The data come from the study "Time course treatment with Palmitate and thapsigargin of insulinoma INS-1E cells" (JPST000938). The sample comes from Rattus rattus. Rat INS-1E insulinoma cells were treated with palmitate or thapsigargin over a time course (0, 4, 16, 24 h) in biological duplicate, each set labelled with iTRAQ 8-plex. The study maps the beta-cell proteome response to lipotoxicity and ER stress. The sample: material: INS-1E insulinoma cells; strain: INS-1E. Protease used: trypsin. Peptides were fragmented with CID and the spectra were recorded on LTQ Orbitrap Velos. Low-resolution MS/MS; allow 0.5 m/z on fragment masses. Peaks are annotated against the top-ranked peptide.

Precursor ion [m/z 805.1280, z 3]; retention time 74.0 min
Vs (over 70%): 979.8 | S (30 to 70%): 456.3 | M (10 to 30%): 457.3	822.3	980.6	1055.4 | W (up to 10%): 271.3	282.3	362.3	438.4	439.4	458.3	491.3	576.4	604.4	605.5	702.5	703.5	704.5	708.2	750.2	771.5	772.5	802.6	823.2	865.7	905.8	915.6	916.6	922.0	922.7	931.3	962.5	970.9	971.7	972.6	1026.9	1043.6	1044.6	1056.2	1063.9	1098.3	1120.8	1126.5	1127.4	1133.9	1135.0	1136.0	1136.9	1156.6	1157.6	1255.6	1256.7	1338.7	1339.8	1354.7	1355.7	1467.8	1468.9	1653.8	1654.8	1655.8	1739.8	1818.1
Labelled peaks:
ion	m/z
y4	456.3
y7 +SID	771.5
y18²⁺	962.5
b2 +[+304.2054]-GE	491.3
b3 +I	604.4
b4 +V	703.5
b5 +V	802.6
b6 +I	915.6
b8 +GA	1043.6
b13²⁺	822.3
b16²⁺ +SID	979.8
y4-NH3	439.4
b18-NH3²⁺	1055.4
y4 iso1	457.3
b3 iso1	605.5
b4 iso1	704.5
y7 iso1	772.5
b6 iso1	916.6
b8 iso1	1044.6
Best candidate: [+304.2054]-GEIVVIGATNRLDSIDPALR, probability 0.99
Modified residues: an iTRAQ 8-plex tag on the N-terminus
Monoisotopic mass: 2412.3643 Da
Mass error: -0.9 ppm
Observed mass: 2412.362 Da
Stretches of unproven order: G1-E2, G7-A8, T9-D13, S14-D16, P17-R20